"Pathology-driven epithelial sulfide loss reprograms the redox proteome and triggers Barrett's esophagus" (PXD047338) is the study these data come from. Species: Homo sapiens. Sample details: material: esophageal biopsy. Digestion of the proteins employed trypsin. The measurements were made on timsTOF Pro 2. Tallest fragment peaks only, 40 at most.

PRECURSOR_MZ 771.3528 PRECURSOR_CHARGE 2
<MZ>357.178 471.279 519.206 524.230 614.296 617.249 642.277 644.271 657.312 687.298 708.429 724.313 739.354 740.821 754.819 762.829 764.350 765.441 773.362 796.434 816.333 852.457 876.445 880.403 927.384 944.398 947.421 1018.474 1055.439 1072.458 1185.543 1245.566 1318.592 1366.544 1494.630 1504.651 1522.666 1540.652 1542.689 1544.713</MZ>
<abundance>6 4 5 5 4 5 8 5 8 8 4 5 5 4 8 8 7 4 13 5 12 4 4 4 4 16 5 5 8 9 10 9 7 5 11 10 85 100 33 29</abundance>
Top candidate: VEQLQQEYTEM[Oxidation]K
Confidence in the match: 99%
Mods: oxidation on M11
Elemental formula: C65H104N16O25S
Theoretical neutral mass: 1540.7079 Da
Error: -10.9 ppm
Explained intensity: 22%
Bonds covered: 7 of 11
Taxon: Homo sapiens
Neutral mass: 1540.691 Da
Order not shown by the fragments: V1-E2, T9-K12
Peak labels:
524.230  y4
687.298  y5
816.333  y6
944.398  y7
1072.458  y8
1185.543  y9
657.312  y10 2+
357.178  b3
1018.474  b8
880.403  y7-CH4SO
927.384  y7-NH3
1055.439  y8-NH3
739.354  parent-CH4SO 2+
762.829  parent-NH3 2+